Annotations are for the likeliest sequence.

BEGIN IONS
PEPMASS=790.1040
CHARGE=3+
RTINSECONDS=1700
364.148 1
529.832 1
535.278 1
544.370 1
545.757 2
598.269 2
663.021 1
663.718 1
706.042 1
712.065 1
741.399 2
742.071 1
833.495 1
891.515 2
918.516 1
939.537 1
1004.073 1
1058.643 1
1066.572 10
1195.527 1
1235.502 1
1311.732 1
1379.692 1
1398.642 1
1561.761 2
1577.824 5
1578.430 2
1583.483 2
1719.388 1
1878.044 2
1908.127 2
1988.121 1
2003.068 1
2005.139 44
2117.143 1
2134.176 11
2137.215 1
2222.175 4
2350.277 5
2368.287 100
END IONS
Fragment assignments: 833.50 y14(2+), 2005.14 y17 +PEI, 2134.18 y18 +E, 712.07 y18(3+), 364.15 b3 +AYE, 1398.64 b12, 2222.18 b19, 1988.12 y17-17, 2117.14 y18-17, 2368.29 parent
Best hit: AYEPEISRLHDSLAIERKIK (very likely, 90%)
Mods: none
Bond coverage: 5 of 19
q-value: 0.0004
Protein: Signal peptidase complex subunit 2 (SPCS2, Q15005)
Organism: Homo sapiens
Order not fixed by the main ion series: A1-Y2, P4-I6, S7-S12, L13-I19

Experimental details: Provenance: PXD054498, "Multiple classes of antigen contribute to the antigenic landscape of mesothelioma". The sample under study is from Homo sapiens. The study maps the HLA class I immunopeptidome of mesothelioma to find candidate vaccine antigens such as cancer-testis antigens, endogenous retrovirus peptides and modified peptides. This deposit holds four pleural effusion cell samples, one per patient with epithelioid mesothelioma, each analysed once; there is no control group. The sample: material: pleural effusion cells; clinical group: epithelioid malignant pleural mesothelioma; extract: HLA class I peptides (W6/32 immunoprecipitation). No digest: the peptides were measured without adding a protease. Analysis was carried out on Bruker Daltonics timsTOF series.